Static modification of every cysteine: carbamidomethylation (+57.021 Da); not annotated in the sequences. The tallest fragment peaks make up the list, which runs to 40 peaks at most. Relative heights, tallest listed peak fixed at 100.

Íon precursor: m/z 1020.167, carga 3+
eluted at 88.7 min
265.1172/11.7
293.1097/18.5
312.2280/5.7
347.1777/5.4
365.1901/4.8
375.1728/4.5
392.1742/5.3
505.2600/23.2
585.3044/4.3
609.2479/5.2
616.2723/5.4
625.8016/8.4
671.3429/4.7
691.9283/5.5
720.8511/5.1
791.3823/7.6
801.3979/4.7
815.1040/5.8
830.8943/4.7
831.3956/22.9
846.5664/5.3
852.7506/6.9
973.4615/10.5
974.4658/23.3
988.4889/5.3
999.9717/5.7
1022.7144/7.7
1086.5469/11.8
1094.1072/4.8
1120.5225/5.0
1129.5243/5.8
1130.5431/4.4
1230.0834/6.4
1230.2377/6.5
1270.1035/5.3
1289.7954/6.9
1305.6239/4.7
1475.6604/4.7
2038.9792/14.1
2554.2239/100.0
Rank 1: EYVLPSLSIHMQPEANYISSGTFEAFK
Estimated confidence: good, 90%
PTMs: none | Bonds covered: 7 of 26 | Measured neutral mass: 3057.479 Da
Explained peaks:
  2554.2239 y23
  505.2600 b4
  293.1097 b2
  1086.5469 y10
  265.1172 a2
  973.4615 y9
  392.1742 b3
  1120.5225 y20-NH3^2+
  671.3429 b6-H2O
  830.8943 y15^2+
  1130.5431 b20^2+

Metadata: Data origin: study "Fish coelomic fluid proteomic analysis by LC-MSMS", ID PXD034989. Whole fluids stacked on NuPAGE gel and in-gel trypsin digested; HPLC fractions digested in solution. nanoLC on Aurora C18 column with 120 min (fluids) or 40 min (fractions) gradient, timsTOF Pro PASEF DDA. The protease used was trypsin. The instrument used was timsTOF Pro.